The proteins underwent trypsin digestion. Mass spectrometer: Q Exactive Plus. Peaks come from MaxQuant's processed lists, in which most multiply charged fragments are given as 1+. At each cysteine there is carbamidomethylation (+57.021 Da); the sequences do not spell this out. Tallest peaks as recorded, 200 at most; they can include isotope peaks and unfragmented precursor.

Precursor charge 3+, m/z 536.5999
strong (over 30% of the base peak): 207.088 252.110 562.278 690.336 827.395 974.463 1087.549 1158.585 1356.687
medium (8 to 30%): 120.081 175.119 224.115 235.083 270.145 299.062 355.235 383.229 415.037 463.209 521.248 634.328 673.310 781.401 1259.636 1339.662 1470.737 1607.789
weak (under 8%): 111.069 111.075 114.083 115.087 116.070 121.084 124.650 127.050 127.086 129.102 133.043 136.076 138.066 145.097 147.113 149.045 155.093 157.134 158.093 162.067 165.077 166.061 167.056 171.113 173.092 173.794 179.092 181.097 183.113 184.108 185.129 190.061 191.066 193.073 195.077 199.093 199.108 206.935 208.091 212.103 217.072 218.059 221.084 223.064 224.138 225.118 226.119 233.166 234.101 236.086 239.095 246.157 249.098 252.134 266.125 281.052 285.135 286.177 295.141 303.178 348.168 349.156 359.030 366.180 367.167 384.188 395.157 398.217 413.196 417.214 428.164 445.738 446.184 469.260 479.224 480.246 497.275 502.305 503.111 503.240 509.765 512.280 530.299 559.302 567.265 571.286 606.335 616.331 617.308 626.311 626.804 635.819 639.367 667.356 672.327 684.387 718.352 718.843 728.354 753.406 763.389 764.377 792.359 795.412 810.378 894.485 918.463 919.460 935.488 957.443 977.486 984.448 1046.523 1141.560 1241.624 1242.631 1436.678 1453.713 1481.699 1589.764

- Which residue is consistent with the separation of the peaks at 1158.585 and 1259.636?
  Gap of 101.051 observed, consistent with residue mass 101.048 for threonine (T).

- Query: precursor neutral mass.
  Using (m/z − 1.00728) × 3, the mass is 1606.778 Da.

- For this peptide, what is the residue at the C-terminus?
  Arginine, symbol R.

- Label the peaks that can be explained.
  m/z 120.08: imm. F
m/z 121.08: imm. F iso1
m/z 133.04: imm. C(cam)
m/z 145.10: int. TA-28
m/z 157.13: int. AL-28
m/z 158.09: y1-17
m/z 171.11: int. PT-28
m/z 173.09: int. TA
m/z 175.12: y1
m/z 181.10: int. PT-18
m/z 184.11: int. NP-28
m/z 185.13: int. AL
m/z 199.11: int. PT
m/z 212.10: int. NP
m/z 218.06: int. CG
m/z 224.12: a2
m/z 225.12: a2 iso1
m/z 234.10: b2-18
m/z 235.08: b2-17
m/z 236.09: b2-17 iso1
m/z 246.16: y2
m/z 252.11: b2
m/z 252.13: int. PTA-18
m/z 266.13: int. HQ
m/z 270.15: int. PTA
m/z 285.14: int. FH
m/z 286.18: int. TAL
m/z 303.18: y3
m/z 383.23: int. PTAL
m/z 384.19: int. NPTA
m/z 398.22: int. LFH
m/z 413.20: int. FHQ
m/z 446.18: y4-17
m/z 463.21: y4
m/z 469.26: int. ALFH
m/z 479.22: y8-17(2+)
m/z 503.24: b5-18
m/z 521.25: b5
m/z 530.30: int. PTALF
m/z 562.28: y5
m/z 571.29: y10-17(2+)
m/z 606.34: a6
m/z 617.31: b6-17
m/z 634.33: b6
m/z 667.36: int. PTALFH
m/z 673.31: y6-17
m/z 690.34: y6
m/z 753.41: a7
m/z 763.39: b7-18
m/z 764.38: b7-17
m/z 781.40: b7
m/z 827.40: y7
m/z 918.46: b8
m/z 919.46: b8 iso1
m/z 957.44: y8-17
m/z 974.46: y8
m/z 1046.52: b9
m/z 1087.55: y9
m/z 1141.56: y10-17
m/z 1158.59: y10
m/z 1241.62: y11-18
m/z 1242.63: y11-18 iso1
m/z 1259.64: y11
m/z 1339.66: y12-17
m/z 1356.69: y12
m/z 1453.71: y13-17
m/z 1470.74: y13
m/z 1607.79: p

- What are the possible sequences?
  HNPTALFHQVCGAR
Reliability: 99%

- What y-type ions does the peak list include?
  y1, y2, y3, y4, y5, y6, y7, y8, y9, y10, y11, y12 and y13.

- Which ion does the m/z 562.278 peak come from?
  Ion y5 is the peak at m/z 562.278: the last 5 residues (VCGAR), charge 1+.